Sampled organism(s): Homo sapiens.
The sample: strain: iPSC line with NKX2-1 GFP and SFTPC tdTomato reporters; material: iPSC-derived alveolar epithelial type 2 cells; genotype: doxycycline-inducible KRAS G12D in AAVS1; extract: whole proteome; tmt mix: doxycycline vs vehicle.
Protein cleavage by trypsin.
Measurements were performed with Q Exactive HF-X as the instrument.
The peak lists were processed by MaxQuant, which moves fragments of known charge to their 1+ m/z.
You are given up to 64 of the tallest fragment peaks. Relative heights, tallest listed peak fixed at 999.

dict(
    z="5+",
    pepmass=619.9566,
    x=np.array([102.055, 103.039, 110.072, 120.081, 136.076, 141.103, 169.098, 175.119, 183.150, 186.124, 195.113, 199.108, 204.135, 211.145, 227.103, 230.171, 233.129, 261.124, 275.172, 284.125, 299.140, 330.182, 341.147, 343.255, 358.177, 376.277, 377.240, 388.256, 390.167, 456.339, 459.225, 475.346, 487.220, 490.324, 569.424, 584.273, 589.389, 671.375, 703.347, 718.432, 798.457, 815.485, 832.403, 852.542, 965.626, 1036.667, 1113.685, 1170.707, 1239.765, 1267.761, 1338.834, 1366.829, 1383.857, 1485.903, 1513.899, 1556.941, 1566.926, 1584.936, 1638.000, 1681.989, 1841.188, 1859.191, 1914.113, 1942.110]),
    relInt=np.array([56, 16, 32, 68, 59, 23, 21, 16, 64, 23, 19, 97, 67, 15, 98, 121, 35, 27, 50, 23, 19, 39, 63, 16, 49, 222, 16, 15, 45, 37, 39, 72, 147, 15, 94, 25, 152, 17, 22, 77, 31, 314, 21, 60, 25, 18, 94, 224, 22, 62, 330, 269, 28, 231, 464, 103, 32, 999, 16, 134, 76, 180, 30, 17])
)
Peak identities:
* 376.277 = y1 +K(tmt)
* 475.346 = y2 +V
* 589.389 = y3 +N
* 718.432 = y4 +E
* 815.485 = y5 +P
* 377.240 = b1 +(tmt)-F
* 490.324 = b2 +L
* 1113.685 = b5 +EHK(tmt)
* 1170.707 = b6 +G
* 1267.761 = b7 +P
* 1366.829 = b8 +V
* 1513.899 = b9 +F
* 1584.936 = b10 +A
* 1681.989 = b11 +P
* 1942.110 = b13 +PY
* 798.457 = y5-NH3
* 1566.926 = b10-H2O
* 1239.765 = a7
* 1338.834 = a8
* 1485.903 = a9
* 1556.941 = a10
* 1914.113 = a13
* 141.103 = int AP-CO
* 169.098 = int AP
* 183.150 = int PL-CO
* 195.113 = int PP
* 199.108 = int EP-CO
* 211.145 = int PL
* 227.103 = int EP
* 233.129 = int PY-CO
* 261.124 = int PY
* 341.147 = int PEN
* 358.177 = int PPY
* 390.167 = int PYE
* 487.220 = int PPYE
* 584.273 = int PPYEP
* 102.055 = immonium E
* 110.072 = immonium H
* 120.081 = immonium F
* 136.076 = immonium Y
* 230.171 = tag ion
Candidates: {"(tmt)-FLEHK(tmt)GPVFAPPYEPLPENVK(tmt)": "99%"}
Mods: a TMT 6/10/11-plex tag on the N-terminus, a TMT 6/10/11-plex tag on K5 and a TMT 6/10/11-plex tag on K21
Formula: C140[13C]12H230N29[15N]3O36
Monoisotopic mass: 3094.7464 Da
Precursor error: +0.1 ppm
Explained intensity: 84%
Backbone bonds with an ion: 15 of 20
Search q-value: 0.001
Species: Homo sapiens
Observed mass: 3094.747 Da